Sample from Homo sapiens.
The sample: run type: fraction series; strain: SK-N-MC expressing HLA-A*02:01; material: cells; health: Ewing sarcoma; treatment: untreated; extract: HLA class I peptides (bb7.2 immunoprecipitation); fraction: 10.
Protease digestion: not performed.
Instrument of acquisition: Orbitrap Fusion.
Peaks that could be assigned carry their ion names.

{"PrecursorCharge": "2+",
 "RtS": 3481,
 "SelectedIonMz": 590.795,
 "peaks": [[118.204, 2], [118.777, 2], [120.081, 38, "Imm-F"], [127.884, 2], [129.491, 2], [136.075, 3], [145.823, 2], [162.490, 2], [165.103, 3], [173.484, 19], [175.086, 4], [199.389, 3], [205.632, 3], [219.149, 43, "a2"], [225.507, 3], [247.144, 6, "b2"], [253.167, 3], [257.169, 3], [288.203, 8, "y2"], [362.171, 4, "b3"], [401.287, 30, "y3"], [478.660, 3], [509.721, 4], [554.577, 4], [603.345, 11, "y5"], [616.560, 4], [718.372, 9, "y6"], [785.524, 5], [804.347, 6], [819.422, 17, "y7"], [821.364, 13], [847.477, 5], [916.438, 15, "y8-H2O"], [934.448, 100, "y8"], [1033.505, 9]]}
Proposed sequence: FVDTDSDIRL 0.99
PTMs: none; Formula: C51H81N13O19; Theoretical neutral mass: 1179.5772 Da; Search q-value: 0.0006; From protein: Uridine-cytidine kinase-like 1 (UCKL1, Q9NWZ5); Neutral mass: 1179.575 Da; Order taken from the database: F1-V2, S6-D7, R9-L10